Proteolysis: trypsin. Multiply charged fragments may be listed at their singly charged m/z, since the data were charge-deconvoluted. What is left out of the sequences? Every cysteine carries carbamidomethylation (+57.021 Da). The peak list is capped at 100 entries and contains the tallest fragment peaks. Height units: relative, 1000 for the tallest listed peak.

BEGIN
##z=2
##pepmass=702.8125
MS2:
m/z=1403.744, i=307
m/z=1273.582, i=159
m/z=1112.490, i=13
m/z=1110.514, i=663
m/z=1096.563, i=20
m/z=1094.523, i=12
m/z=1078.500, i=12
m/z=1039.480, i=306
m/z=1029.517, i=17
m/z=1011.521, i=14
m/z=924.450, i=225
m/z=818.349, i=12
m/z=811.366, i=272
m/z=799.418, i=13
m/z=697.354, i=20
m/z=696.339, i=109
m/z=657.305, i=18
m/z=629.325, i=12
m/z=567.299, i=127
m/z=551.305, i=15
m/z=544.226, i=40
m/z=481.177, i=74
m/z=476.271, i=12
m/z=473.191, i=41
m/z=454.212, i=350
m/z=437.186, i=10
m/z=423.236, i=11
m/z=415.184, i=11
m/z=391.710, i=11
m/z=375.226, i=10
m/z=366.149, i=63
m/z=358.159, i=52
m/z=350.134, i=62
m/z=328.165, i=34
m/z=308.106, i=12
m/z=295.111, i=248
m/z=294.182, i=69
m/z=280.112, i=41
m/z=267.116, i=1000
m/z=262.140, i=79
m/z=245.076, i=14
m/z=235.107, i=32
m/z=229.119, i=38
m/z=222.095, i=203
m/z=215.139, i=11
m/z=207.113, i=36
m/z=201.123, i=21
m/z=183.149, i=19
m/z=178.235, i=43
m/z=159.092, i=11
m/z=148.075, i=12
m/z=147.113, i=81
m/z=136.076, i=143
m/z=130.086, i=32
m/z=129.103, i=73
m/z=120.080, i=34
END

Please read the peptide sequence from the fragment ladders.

The uncharged mass of the precursor at m/z 702.8125 (2+) is 1403.610 Da.

y-ion ladder, read starting at the C-terminus, from H2O plus a proton (19.018):
y1 147.113: +128.095 = K
y2 294.182: +147.069 = F
y3 454.212: +160.030 = C(+57.02)
y4 567.299: +113.087 = L/I
y5 696.339: +129.040 = E
y6 811.366: +115.027 = D
y7 924.450: +113.084 = L/I
y8 1039.480: +115.030 = D
y9 1110.514: +71.034 = A
y10 1273.582: +163.068 = Y
Subtracting the last y ion from MH+: 131.04 = M

b ions: N-terminus first, starting mass one proton (1.007):
b2 295.111: +294.104 = a gap that could be F + M(+15.99), or M + Y
b3 366.149: +71.038 = A
b4 481.177: +115.028 = D

Matched peptide: MYADIDEICFK. Calculated mass: 1403.610 Da. The steps do not tell L from I, so the letters chosen there are not shown by the ladders.

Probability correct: 99%
Peak annotations: 267.12 [a2], 1110.51 [y9], 454.21 [y3], 1039.48 [y8], 811.37 [y6], 295.11 [b2], 924.45 [y7], 1273.58 [y10], 136.08 [imm Y], 567.30 [y4], 696.34 [y5], 147.11 [y1], 481.18 [b4], 129.10 [y1-H2O], 294.18 [y2], 366.15 [b3], 350.13 [internal YAD], 358.16 [internal IDE], 473.19 [internal DIDE], 280.11 [internal CF-CO], 229.12 [internal DI], 207.11 [internal YA-CO], 120.08 [imm F], 130.09 [y1-NH3], 235.11 [internal YA], 201.12 [internal DI-CO], 245.08 [internal DE], 308.11 [internal CF], 415.18 [internal ADID], 437.19 [y3-NH3]